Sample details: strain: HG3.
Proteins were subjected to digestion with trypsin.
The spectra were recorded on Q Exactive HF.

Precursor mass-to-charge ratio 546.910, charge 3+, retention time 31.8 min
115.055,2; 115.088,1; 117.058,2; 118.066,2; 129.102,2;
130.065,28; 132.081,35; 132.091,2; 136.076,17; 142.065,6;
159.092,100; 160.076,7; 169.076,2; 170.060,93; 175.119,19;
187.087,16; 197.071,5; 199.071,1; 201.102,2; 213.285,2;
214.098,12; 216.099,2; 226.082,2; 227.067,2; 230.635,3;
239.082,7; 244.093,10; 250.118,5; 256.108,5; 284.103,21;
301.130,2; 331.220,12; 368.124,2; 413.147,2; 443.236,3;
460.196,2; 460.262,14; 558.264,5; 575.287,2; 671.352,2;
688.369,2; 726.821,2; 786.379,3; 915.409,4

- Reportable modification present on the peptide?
  No, none.

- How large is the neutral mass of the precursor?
  Applying (m/z − 1.00728) × 3 yields 1637.708 Da.

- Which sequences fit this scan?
  1. WNENYEDIDERR: 99%

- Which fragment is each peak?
    136.076 imm. Y
  159.092 imm. W
  175.119 y1
  216.099 int(NE-28)
  226.082 int(NE-18)
  230.635 y3(2+)
  244.093 int(NE)
  284.103 b2-17
  301.130 b2
  331.220 y2
  413.147 b3-17
  443.236 y3-17
  460.262 y3
  558.264 y4-17
  575.287 y4
  671.352 y5-17
  688.369 y5
  726.821 y11(2+)
  786.379 y6-17
  915.409 y7-17

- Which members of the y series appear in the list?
  y1, y2, y3, y4, y5 and y11.

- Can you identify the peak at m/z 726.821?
  The signal at m/z 726.821 corresponds to y11(2+), namely the last 11 residues (NENYEDIDERR), charge 2+.

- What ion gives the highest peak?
  m/z 159.092 is due to imm. W, that is, the immonium ion of tryptophan.

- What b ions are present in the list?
  b2.